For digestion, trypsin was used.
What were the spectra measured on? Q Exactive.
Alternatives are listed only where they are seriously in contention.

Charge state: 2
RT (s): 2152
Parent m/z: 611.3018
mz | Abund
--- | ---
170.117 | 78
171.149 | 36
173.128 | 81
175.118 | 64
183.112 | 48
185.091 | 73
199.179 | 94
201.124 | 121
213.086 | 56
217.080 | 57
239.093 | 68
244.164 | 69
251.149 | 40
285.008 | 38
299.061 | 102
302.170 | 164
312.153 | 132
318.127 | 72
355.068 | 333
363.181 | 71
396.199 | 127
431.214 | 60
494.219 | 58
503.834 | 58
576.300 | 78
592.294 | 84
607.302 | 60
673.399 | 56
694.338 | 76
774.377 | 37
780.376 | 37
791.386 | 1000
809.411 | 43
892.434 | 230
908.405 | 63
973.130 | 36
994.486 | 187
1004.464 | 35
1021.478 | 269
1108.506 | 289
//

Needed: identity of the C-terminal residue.
Arginine [R].

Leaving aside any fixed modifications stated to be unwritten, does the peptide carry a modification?
The answer is no.

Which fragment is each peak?
ion	m/z
y7	791.386
y10	1108.506
y9	1021.478
y8	892.434
a3	302.170
b3-H2O	312.153
y7 2+	396.199
b2	201.124
a2	173.128
y6	694.338
PS internal	185.091
SET internal	318.127
y3	363.181
y1	175.118
y5	607.302
b4	431.214
y4	494.219
SE internal	217.080
b2-H2O	183.112
y9-NH3	1004.464

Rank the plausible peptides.
LSETPSLMGMR
Certainty: high

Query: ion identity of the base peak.
m/z 791.386: y7, the last 7 residues (PSLMGMR), charge 1+.

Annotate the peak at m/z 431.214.
m/z: 431.214 | Ion: b4 | Description: the first 4 residues (LSET), charge 1+

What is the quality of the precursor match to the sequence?
The calculated m/z is 611.3019, so the error is -0.2 ppm.

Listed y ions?
y1, y3, y4, y5, y6, y7, y8, y9 and y10.